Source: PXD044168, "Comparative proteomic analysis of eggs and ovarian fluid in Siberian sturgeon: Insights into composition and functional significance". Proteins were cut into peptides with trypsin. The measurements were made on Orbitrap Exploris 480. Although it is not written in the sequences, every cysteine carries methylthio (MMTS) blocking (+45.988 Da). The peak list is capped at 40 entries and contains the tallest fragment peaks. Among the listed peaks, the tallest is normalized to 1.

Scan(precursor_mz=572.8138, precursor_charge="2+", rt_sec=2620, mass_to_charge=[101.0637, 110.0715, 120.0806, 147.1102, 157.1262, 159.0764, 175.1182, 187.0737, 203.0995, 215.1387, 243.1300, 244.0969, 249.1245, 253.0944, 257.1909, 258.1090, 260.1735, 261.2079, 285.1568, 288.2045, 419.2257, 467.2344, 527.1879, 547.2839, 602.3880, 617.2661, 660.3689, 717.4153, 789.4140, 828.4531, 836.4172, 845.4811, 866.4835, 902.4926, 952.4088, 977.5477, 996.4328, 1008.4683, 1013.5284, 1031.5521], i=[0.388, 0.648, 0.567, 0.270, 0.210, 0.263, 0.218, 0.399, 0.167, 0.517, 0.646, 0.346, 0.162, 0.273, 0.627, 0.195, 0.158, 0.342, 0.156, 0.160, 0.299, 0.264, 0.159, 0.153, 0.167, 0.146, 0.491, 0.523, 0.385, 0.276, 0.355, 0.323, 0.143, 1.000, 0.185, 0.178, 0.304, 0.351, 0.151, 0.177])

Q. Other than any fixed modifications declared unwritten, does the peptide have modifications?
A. No, nothing to report.

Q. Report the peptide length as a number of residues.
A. 10 amino acid residues.

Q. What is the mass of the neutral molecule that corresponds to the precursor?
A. The m/z less the proton mass (1.00728), all multiplied by 2, is 1143.613 Da.

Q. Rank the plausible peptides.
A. {"IELELQTGNK": "99%"}

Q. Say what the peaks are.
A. 902.4926 y_8, 243.1300 b_2, 215.1387 a_2, 660.3689 y_6, 789.4140 y_7, 419.2257 y_4, 147.1102 y_1, 1031.5521 y_9, 547.2839 y_5, 1013.5284 y_9-H2O

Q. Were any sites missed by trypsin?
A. Missed cleavages: none.

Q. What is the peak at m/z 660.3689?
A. The ion at m/z 660.3689 is y_6, corresponding to the last 6 residues (LQTGNK), charge 1+.

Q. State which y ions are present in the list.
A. y1, y4, y5, y6, y7, y8 and y9.